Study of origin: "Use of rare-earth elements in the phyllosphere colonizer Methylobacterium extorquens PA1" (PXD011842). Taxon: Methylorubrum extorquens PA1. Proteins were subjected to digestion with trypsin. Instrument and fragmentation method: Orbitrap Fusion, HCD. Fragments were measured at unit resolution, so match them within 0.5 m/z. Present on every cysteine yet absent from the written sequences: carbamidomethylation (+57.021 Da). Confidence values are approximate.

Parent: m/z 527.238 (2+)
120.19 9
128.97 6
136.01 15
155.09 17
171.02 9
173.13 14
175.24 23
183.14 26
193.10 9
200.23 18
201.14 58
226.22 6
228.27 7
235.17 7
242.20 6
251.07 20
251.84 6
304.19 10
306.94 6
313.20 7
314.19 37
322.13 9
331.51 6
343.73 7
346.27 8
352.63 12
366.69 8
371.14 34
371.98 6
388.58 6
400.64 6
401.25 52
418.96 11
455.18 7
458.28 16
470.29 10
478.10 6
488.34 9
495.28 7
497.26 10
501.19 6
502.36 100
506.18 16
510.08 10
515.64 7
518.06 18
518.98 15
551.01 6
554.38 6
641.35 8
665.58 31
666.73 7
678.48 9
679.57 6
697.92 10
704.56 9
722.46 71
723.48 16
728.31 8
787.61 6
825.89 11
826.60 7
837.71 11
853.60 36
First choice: EAMGYTPER, probability 0.99
Modified residues: none | Formula: C44H68N12O16S | Species: Methylorubrum extorquens | Measured neutral mass: 1052.461 Da | Order not fixed by the main ion series: E1-A2, P7-E8
Fragment ions: {"173.13": "a2", "175.24": "y1", "183.14": "b2-H2O", "201.14": "b2", "304.19": "a3 or y2", "314.19": "b3-H2O", "371.14": "b4-H2O", "371.98": "b4-H2O M+1", "401.25": "y3", "502.36": "y4", "665.58": "y5", "666.73": "y5 M+1", "722.46": "y6", "723.48": "y6 M+1", "853.60": "y7"}